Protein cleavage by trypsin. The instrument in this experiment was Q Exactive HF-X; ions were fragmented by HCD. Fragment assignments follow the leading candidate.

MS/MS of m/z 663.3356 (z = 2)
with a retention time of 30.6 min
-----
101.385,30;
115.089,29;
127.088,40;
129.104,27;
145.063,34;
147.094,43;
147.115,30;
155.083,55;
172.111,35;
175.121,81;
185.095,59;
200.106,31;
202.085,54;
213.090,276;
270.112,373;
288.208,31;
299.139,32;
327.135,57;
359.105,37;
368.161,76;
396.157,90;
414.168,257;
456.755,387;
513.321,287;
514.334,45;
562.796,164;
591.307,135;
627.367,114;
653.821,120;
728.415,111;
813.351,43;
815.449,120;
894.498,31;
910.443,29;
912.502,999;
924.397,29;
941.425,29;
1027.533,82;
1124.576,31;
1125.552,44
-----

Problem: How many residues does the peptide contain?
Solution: 13 residues long.

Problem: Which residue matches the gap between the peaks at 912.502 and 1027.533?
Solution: The separation is 115.031, consistent with aspartate (D) at residue mass 115.027.

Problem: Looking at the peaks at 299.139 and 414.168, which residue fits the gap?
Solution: For a gap of 115.029, the match is aspartate (D), with residue mass 115.027.

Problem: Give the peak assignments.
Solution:
int. GP-CO 127.088
b2 145.063
int. GP 155.083
y1 175.121
int. PS 185.095
b3 202.085
int. PD 213.090
int. GPD 270.112
y2 288.208
b4 299.139
int. GGPD 327.135
b5-H2O 396.157
b5 414.168
y8(2+) 456.755
y4 513.321
y10(2+) 562.796
y11(2+) 591.307
y5 627.367
y6 728.415
b9 813.351
y7 815.449
y8-H2O 894.498
y8 912.502
y9 1027.533
y10 1124.576

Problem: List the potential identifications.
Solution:
1. SGGPDPSTNPQLR [99%]

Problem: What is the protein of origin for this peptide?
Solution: Probable transcriptional regulatory protein RAK27_06730 (RAK27_06730, A0AAW9K1Z0, Carnobacterium maltaromaticum), residues 38 to 50.

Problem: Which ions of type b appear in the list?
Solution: b2, b3, b4, b5 and b9.

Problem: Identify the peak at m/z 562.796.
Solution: m/z 562.796: y10(2+), the last 10 residues (PDPSTNPQLR), charge 2+.

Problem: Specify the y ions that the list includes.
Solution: y1, y2, y4, y5, y6, y7, y8, y9, y10 and y11.